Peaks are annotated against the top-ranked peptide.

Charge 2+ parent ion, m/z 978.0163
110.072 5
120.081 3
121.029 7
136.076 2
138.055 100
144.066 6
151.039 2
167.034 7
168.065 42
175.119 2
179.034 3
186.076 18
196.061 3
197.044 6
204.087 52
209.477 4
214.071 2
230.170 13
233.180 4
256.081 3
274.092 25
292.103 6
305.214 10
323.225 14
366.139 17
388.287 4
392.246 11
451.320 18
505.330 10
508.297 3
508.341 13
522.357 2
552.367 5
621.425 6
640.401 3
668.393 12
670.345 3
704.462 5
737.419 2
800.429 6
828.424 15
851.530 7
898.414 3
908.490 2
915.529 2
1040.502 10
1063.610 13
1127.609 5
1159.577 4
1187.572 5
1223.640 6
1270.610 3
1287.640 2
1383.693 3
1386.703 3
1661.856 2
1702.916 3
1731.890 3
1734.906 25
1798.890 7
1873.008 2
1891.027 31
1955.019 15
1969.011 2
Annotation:
m/z 120.081: immonium F
m/z 136.076: immonium Y
m/z 305.214: intact tag
m/z 392.246: b1
m/z 451.320: y1
m/z 505.330: b2
m/z 508.341: y2
m/z 621.425: y3
m/z 640.401: a3
m/z 668.393: b3
m/z 704.462: y4-64
m/z 800.429: a4
m/z 828.424: b4
m/z 851.530: y5-64
m/z 915.529: y5
m/z 1040.502: b6
m/z 1063.610: y7-64
m/z 1127.609: y7
m/z 1159.577: a7
m/z 1187.572: b7
m/z 1223.640: y8-64
m/z 1270.610: y8-17
m/z 1287.640: y8
m/z 1383.693: b9-64
m/z 1386.703: y9-64
m/z 1955.019: precursor
ID: [+304.2071]-SLYC[+57.0215]PDFM[+15.9949]IGK[+304.2071]
Match confidence: very high, 99%
Mods: a TMTpro tag on the N-terminus, carbamidomethylation on C4, oxidation on M8 and a TMTpro tag on K11
Formula: C76[13C]14H141N15[15N]4O24S2
Precursor mass error: -0.5 ppm
Share of listed intensity explained: 30%
Bonds covered: 9 of 10
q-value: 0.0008
Protein's organism: Python bivittatus
Order not fixed by the main ion series: P5-D6

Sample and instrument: Organism of origin: Python bivittatus. Experimental condition: material: heart ventricle tissue; mixed: pooled feeding timepoints (TMT multiplex). Proteins were proteolysed with trypsin. What were the spectra measured on? Q Exactive HF-X. The peak lists were processed by MaxQuant, which moves fragments of known charge to their 1+ m/z.